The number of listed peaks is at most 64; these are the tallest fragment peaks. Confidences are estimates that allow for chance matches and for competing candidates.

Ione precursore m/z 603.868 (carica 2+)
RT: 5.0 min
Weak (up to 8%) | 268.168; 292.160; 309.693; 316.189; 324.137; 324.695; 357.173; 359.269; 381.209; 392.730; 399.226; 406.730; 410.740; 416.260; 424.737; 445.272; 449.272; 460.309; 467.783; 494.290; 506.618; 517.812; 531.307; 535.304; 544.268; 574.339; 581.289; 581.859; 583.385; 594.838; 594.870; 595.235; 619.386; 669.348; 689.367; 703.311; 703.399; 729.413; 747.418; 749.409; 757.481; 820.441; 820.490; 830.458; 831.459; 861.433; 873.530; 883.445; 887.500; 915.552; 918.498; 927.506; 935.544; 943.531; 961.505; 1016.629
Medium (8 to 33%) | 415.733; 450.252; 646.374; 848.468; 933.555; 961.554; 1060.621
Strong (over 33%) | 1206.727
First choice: RVH(cam)PVTTLVK, probability 40%; alternatively (cam)-RVHPVTTLVK, probability 30%; alternatively none of these, probability 30%
Localization is not certain.
Precursor neutral mass: 1205.721 Da
Interpreted peaks for the first candidate:
1206.727 p
961.554 b8
848.468 b7
1060.621 b9
415.733 b7-H2O^2+
646.374 b5
933.555 y8-H2O
450.252 b3
424.737 b7^2+
943.531 b8-H2O
729.413 b6-H2O
747.418 b6
594.870 p-H2O^2+
757.481 y7
830.458 b7-H2O
460.309 y4
359.269 y3

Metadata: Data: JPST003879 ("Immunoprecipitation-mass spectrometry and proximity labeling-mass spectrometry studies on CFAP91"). The sample is from Mus musculus. The study asks which proteins interact with or lie close to the radial spoke 3 protein CFAP91 in mouse testis and sperm. Testis lysates from wild-type mice and from Cfap91 knockout mice rescued with a CFAP91-BioID2-3xFLAG transgene were immunoprecipitated with anti-FLAG. Sperm from the same genotypes were biotin-labelled and streptavidin pull-downs were analysed by LC-MS/MS. The peptides result from digestion with trypsin.